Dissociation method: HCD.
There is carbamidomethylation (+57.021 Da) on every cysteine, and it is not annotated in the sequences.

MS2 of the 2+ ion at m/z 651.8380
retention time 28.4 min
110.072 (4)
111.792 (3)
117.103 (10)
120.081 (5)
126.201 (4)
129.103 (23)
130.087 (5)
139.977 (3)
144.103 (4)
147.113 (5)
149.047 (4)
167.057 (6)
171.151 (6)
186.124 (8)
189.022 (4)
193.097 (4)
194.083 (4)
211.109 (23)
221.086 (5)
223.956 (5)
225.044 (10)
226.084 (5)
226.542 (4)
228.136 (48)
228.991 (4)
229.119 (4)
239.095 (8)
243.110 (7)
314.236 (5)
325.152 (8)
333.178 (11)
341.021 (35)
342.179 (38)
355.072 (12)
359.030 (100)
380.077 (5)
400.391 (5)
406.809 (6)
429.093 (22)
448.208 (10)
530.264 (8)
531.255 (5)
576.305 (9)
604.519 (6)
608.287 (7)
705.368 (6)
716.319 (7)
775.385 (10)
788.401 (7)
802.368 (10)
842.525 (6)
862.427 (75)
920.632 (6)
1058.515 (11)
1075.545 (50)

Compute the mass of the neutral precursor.
1301.661 Da; that is (m/z − 1.00728) times 2.

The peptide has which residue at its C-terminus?
It is lysine (K).

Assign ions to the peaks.
y1-H2O at 129.103, y1-NH3 at 130.087, y1 at 147.113, b2-NH3 at 211.109, b2 at 228.136, internal QN at 243.110, b3-NH3 at 325.152, y3 at 333.178, b3 at 342.179, y4 at 448.208, y5 at 576.305, y8 at 862.427, y10-NH3 at 1058.515, y10 at 1075.545

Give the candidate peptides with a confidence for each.
VQNVSAQKDGEK (0.99)

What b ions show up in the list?
b2 and b3.

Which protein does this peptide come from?
Heat shock protein 105 kDa (HSPH1, Q92598), residues 464 to 475.

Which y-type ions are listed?
y1, y3, y4, y5, y8 and y10.